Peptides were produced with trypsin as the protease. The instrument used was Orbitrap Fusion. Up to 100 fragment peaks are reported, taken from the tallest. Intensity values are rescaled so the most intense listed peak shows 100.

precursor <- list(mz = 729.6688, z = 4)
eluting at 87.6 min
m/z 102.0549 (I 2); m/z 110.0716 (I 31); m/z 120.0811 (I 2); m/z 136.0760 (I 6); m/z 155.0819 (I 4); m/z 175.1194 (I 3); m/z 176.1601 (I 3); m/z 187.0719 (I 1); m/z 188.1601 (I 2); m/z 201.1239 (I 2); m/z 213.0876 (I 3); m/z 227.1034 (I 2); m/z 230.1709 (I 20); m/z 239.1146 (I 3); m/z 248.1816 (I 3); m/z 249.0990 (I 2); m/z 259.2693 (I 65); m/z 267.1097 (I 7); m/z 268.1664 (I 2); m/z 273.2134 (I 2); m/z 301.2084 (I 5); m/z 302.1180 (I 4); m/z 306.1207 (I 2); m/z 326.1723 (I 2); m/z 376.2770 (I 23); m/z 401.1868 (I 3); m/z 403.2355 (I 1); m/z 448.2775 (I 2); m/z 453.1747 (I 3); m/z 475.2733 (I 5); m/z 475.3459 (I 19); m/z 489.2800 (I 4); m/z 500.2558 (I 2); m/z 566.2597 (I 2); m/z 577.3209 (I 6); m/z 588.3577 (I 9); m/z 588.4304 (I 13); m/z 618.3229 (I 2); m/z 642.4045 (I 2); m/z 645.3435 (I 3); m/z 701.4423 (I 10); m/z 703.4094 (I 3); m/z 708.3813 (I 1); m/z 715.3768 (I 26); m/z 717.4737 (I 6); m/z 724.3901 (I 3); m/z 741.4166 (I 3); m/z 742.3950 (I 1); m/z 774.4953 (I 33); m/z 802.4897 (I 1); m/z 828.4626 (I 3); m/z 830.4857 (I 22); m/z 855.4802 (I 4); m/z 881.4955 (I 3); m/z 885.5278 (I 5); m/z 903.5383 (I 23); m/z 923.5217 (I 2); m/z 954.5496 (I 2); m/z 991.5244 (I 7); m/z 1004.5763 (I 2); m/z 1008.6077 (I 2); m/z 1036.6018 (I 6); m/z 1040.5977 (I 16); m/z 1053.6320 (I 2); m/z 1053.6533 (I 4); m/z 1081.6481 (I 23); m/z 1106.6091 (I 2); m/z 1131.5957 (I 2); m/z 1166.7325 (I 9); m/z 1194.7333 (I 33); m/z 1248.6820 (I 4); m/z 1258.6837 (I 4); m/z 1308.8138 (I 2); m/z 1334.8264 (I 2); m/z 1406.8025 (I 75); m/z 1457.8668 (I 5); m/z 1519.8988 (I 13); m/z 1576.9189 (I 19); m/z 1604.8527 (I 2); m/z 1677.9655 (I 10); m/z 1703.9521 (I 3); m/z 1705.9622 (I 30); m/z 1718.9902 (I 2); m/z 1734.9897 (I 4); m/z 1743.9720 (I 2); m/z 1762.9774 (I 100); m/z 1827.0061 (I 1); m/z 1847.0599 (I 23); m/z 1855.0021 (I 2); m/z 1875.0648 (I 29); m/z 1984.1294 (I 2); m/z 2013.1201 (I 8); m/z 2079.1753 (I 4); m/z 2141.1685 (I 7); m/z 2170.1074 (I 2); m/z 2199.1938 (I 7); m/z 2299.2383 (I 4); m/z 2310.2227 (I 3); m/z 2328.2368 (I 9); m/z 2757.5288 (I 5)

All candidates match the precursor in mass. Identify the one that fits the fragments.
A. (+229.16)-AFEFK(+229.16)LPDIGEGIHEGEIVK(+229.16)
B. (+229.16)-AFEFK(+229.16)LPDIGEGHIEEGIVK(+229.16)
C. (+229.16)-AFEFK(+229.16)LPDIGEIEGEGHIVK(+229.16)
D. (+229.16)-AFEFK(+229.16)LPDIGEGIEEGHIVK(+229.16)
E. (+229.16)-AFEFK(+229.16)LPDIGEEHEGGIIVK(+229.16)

The answer is A, (+229.16)-AFEFK(+229.16)LPDIGEGIHEGEIVK(+229.16). Looking at matched b and y ions, we get 21 for A, 18 for B, 14 for C, 16 for D and 14 for E.

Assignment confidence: 99%
What each peak is: 376.28 = y1; 475.35 = y2; 588.43 = y3; 717.47 = y4; 774.50 = y5; 903.54 = y6; 1040.60 = y7; 301.21 = b1; 448.28 = b2; 577.32 = b3; 724.39 = b4; 1081.65 = b5; 1194.73 = b6; 1406.80 = b8; 1519.90 = b9; 1576.92 = b10; 1705.96 = b11; 1762.98 = b12; 2013.12 = b14; 2199.19 = b16; 2328.24 = b17; 885.53 = y6-H2O; 2310.22 = b17-H2O; 273.21 = a1; 1053.65 = a5; 1166.73 = a6; 1677.97 = a11; 1734.99 = a12; 187.07 = int GE; 213.09 = int PD; 239.11 = int HE-CO; 249.10 = int HE-H2O; 267.11 = int HE; 326.17 = int LPD; 453.17 = int HEGE; 102.05 = immonium E; 110.07 = immonium H; 120.08 = immonium F; 230.17 = intact tag